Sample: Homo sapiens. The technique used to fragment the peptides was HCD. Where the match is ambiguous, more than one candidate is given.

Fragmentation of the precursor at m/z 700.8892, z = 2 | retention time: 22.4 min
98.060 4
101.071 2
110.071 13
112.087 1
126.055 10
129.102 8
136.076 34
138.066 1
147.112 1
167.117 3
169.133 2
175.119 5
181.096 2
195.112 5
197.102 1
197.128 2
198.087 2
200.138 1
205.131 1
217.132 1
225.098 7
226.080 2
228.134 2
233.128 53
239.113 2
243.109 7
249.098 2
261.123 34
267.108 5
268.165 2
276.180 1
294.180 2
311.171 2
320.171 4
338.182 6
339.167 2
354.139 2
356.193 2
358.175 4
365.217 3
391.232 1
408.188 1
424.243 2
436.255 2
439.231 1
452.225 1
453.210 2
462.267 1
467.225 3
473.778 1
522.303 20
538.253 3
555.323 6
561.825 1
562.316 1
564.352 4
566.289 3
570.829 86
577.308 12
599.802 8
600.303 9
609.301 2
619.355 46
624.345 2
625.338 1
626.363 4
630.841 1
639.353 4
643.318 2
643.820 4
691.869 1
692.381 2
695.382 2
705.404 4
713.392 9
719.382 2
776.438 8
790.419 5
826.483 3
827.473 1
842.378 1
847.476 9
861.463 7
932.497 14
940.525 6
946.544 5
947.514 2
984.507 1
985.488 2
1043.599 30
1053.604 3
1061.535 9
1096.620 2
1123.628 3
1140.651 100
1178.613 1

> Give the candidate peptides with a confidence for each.
YPPPVAAKPTFGR
Estimated confidence: 99%

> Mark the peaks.
- 112.087: imm. R-NH3
- 136.076: imm. Y
- 167.117: internal PP-CO
- 169.133: internal PV-CO
- 175.119: y1
- 195.112: internal PP
- 197.128: internal PV
- 200.138: internal AK
- 233.128: a2
- 261.123: b2
- 268.165: internal PVA
- 294.180: internal PPV
- 358.175: b3
- 365.217: internal PPVA
- 391.232: internal PPPV
- 424.243: y8 2+
- 436.255: internal PPVAA
- 462.267: internal PPPVA
- 473.778: y9 2+
- 522.303: y10 2+
- 561.825: y11-H2O 2+
- 562.316: y11-NH3 2+
- 564.352: internal PPVAAK
- 570.829: y11 2+
- 577.308: y5
- 619.355: y12 2+
- 625.338: b6
- 705.404: y6
- 776.438: y7
- 847.476: y8
- 946.544: y9
- 1043.599: y10
- 1123.628: y11-NH3
- 1140.651: y11
Further peaks fit a co-eluting peptide: ISHEAAAC[Carbamidomethyl]ITGLR, charge 2, m/z 699.86; its peaks: b3 338.182, b4 467.225, b6 609.301, y6 719.382, y7 790.419, y8 861.463, y9 932.497, y10 1061.535